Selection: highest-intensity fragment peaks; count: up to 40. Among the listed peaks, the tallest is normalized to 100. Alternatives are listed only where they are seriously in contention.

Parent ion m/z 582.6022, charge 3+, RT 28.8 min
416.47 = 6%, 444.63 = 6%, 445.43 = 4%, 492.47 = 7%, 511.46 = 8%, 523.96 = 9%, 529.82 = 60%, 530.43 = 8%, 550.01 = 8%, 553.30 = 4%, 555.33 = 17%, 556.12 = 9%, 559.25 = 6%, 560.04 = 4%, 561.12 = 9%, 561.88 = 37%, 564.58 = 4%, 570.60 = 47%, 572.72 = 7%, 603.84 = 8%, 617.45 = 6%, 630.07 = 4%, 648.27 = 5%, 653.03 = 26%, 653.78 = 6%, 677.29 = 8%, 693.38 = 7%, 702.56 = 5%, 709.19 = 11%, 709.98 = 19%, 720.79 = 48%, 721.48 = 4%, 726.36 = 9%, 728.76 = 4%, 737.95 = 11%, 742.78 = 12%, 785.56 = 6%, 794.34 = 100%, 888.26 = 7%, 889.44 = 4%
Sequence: GTFSM[Oxidation]TFDHYEAVPK, probability 0.90
Calculated monoisotopic mass: 1744.7767 Da | Precursor mass error: +4.6 ppm | Share of listed intensity explained: 42% | Source protein: Elongation factor G (fusA, A0A2T5IP98) | Protein positions: 666-680 | Species: Trichococcus patagoniensis | Stretches of unproven order: G1-T2, F7-K15
Assignments:
  794.34 y13++
  529.82 y13+++
  720.79 y12++
  742.78 b13-H2O++
  603.84 y10++
  677.29 y11++
  553.30 y9++

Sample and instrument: In terms of species, the sample is from Trichococcus patagoniensis. The sample: strain: DSM 18806T; material: cells; treatment: growth at 30 °C; extract: French press lysate, in-gel tryptic digest; fraction: gel slice a. Proteins were digested with trypsin. The instrument was LTQ Orbitrap, and the fragmentation method was CID. Fragment tolerance: 0.5 m/z.